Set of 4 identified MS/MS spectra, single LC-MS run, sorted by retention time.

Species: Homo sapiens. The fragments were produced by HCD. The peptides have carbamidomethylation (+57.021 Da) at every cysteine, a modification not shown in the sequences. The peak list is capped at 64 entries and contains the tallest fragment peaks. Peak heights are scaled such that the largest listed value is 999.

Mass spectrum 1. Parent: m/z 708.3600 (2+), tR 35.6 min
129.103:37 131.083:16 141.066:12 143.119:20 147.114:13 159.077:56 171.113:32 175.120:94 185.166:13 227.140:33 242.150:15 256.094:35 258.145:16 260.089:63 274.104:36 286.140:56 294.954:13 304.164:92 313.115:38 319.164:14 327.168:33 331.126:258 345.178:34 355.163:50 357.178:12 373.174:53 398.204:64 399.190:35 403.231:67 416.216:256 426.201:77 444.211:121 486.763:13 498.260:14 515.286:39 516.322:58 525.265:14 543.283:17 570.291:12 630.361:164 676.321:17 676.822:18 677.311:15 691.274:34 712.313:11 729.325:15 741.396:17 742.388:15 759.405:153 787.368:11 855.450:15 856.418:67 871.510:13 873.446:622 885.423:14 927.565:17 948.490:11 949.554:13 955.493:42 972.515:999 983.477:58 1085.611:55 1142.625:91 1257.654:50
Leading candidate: ASDGIVNENLVER
Confidence: confident, 99%
Lower-ranked matches: none close
Share of listed intensity explained: 85%
Neutral mass: 1414.705 Da
Peak labels:
- 972.515: y8
- 873.446: y7
- 331.126: b4
- 416.216: a5
- 630.361: y5
- 759.405: y6
- 444.211: b5
- 175.120: y1
- 304.164: y2
- 1142.625: y10
- 426.201: b5-H2O
- 403.231: y3
- 856.418: y7-NH3
- 260.089: internal-SDG
- 516.322: y4
- 286.140: internal-DGI
- 159.077: b2
- 1085.611: y9
- 373.174: internal-SDGI
- 1257.654: y11
- 955.493: y8-NH3
- 515.286: a6
- 313.115: b4-H2O
- 274.104: b3
- 256.094: b3-H2O
- 171.113: internal-GI
- 143.119: internal-GI-CO
- 543.283: b6
- 741.396: y6-H2O
- 131.083: a2
- 525.265: b6-H2O
- 486.763: y8 2+
- 141.066: b2-H2O
- 357.178: internal-ENL

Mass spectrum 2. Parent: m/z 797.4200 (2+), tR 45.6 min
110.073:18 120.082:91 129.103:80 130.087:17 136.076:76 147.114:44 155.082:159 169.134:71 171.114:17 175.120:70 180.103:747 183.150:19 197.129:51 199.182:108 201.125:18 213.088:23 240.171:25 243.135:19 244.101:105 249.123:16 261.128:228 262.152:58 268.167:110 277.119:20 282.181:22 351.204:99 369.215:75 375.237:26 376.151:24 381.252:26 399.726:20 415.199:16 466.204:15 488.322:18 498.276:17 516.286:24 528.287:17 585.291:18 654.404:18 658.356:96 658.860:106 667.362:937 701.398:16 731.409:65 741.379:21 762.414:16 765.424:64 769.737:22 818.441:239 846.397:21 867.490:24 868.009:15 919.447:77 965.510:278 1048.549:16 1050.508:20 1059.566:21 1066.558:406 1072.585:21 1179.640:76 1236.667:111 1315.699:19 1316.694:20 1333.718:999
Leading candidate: LM[Oxidation]PGLTFSNELISR
Confidence: confident, 99%
Lower-ranked matches: none close
Share of listed intensity explained: 72%
Neutral mass: 1592.825 Da
Peak labels:
- 1333.718: y12
- 667.362: y12 2+
- 1066.558: y9
- 965.510: y8
- 818.441: y7
- 261.128: b2
- 155.082: internal-PG
- 1236.667: y11
- 268.167: internal-PGL
- 658.860: y12-H2O 2+ iso1
- 351.204: b4-CH4SO
- 658.356: y12-H2O 2+
- 120.082: Imm-F
- 1179.640: y10
- 369.215: internal-PGLT
- 175.120: y1
- 731.409: y6
- 765.424: parent-CH4SO 2+
- 262.152: y2
- 197.129: b2-CH4SO
- 375.237: y3
- 516.286: internal-PGLTF
- 1316.694: y12-NH3
- 1315.699: y12-H2O
- 243.135: internal-EL
- 488.322: y4
- 201.125: internal-IS
- 171.114: internal-GL
- 528.287: b5
- 249.123: internal-TF
- 415.199: b4
- 1048.549: y9-H2O

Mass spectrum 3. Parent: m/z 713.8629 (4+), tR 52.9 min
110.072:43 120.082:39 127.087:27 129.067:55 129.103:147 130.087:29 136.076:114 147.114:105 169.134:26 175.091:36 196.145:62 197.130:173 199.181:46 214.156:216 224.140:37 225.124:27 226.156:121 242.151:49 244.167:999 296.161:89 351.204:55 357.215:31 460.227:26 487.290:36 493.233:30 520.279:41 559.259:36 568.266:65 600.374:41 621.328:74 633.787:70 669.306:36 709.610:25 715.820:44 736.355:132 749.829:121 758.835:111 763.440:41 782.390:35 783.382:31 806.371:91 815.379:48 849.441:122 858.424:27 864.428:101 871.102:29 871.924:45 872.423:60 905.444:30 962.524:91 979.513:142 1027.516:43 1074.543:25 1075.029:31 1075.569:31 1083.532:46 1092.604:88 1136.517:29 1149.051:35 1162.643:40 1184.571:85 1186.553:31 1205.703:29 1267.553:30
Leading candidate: QIAMENIHSEMYSLLIDTYIKDPK
Confidence: fairly confident, 90%
Lower-ranked matches: none close
Share of listed intensity explained: 63%
Neutral mass: 2851.422 Da
Peak labels:
- 244.167: y2
- 214.156: a2
- 129.103: y1-H2O
- 979.513: y8
- 226.156: y2-H2O
- 136.076: Imm-Y
- 758.835: b13-H2O 2+
- 147.114: y1
- 296.161: b3-NH3
- 1092.604: y9
- 633.787: b11-H2O 2+
- 568.266: b10-H2O 2+
- 872.423: b15-H2O 2+ iso1
- 242.151: b2
- 815.379: b14-H2O 2+
- 871.924: b15-H2O 2+
- 110.072: Imm-H
- 600.374: y5
- 520.279: internal-YIKD
- 763.440: y6
- 224.140: b2-H2O
- 487.290: y4
- 669.306: b6-H2O
- 782.390: b7-H2O
- 357.215: internal-IKD
- 1075.569: y9-NH3
- 493.233: internal-IDTY
- 1267.553: b11-NH3
- 130.087: y1-NH3
- 1136.517: b10-NH3
- 871.102: y22 3+
- 225.124: b2-NH3
- 460.227: b8-H2O 2+
- 709.610: parent-NH3 4+

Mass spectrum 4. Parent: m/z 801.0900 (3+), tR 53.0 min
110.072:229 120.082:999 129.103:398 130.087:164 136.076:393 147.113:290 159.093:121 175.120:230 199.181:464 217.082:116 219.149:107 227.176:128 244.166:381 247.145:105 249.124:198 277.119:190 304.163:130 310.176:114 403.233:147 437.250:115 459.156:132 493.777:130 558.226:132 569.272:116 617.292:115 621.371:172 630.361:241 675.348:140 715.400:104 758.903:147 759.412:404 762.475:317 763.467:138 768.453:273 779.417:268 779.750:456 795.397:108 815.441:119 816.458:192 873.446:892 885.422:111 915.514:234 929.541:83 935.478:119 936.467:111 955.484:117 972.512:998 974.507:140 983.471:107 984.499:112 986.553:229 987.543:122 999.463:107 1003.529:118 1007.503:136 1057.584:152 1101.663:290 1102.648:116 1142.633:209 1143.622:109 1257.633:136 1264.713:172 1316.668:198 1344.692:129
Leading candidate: ISHVLAFFAASDGIVNENLVER
Confidence: confident, 99%
Lower-ranked matches: none close
Share of listed intensity explained: 47%
Neutral mass: 2400.248 Da
Peak labels:
- 120.082: Imm-F
- 972.512: y8
- 873.446: y7
- 759.412: y6
- 768.453: b7
- 630.361: y5
- 915.514: b8
- 175.120: y1
- 986.553: b9
- 110.072: Imm-H
- 1142.633: y10
- 1316.668: b13
- 621.371: b6
- 1057.584: b10
- 403.233: y3
- 974.507: y18-NH3 2+
- 1257.633: y11
- 493.777: b9 2+
- 304.163: y2
- 1344.692: y12
- 955.484: y8-NH3
- 437.250: b4